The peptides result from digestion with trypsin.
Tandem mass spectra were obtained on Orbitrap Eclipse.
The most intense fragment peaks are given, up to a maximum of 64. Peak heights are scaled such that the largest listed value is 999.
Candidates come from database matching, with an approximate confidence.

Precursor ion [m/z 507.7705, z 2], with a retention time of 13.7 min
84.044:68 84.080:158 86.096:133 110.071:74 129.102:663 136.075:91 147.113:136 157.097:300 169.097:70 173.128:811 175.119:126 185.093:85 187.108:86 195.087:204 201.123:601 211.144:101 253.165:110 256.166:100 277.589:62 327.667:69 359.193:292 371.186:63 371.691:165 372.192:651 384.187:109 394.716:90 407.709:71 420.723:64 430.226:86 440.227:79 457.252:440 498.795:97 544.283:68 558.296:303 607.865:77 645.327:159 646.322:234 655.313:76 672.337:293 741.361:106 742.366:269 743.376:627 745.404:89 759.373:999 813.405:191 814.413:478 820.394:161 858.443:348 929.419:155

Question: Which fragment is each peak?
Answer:
175.119,y1 +R
457.252,y4 +PGQ
672.337,y6 +NT
759.373,y7 +S
858.443,y8 +V
157.097,b2 +GV
256.166,b3 +V
440.227,y4-NH3
655.313,y6-NH3
327.667,y6-H2O++
741.361,y7-H2O
371.186,y7-H2O++
420.723,y8-H2O++
129.102,a2
384.187,int TPGQ
84.044,immonium Q-NH3

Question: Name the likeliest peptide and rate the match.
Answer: GVVSNTPGQR
Match probability: 99%
Alternative assignments: -